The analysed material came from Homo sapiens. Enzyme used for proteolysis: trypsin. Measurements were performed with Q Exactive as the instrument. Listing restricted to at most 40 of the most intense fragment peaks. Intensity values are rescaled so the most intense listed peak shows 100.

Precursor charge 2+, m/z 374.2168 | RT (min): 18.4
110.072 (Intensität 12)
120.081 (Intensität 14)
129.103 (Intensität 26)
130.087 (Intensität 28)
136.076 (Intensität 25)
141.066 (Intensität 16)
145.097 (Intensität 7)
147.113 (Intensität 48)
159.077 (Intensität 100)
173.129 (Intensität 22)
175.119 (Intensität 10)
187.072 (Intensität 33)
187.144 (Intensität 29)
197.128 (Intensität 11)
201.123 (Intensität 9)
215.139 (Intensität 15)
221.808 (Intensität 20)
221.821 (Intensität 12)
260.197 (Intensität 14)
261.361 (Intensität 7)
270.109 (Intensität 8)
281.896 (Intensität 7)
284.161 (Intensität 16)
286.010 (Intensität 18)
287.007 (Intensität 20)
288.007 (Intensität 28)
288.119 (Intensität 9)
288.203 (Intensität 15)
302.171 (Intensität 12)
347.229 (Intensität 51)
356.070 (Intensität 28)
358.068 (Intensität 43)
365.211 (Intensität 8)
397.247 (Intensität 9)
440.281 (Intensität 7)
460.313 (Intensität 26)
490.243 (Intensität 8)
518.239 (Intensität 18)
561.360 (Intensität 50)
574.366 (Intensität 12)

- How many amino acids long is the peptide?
  The peptide has 7 residues.

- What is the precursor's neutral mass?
  The m/z less the proton mass (1.00728), all multiplied by 2, is 746.419 Da.

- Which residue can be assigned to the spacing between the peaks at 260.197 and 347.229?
  With a residue mass of 87.032, serine (S) matches the gap of 87.032.

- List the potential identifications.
  EGTISIK
P(correct): 95%

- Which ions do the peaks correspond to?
  y1 147.11; y2 260.20; y3 347.23; y4 460.31; y5 561.36; b2 187.07; b3 288.12; y1-H2O 129.10; y1-NH3 130.09; b3-H2O 270.11; a2 159.08; p-H2O++ 365.21; internal IS-CO 173.13; internal TI-CO 187.14; internal TI-H2O 197.13; internal IS 201.12; internal TI 215.14; internal TIS-H2O 284.16; internal TIS 302.17

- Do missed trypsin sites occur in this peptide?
  Missed sites: 0.

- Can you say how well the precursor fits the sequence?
  We calculate m/z 374.2160, so the error is +2.2 ppm.

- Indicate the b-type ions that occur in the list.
  b2 and b3.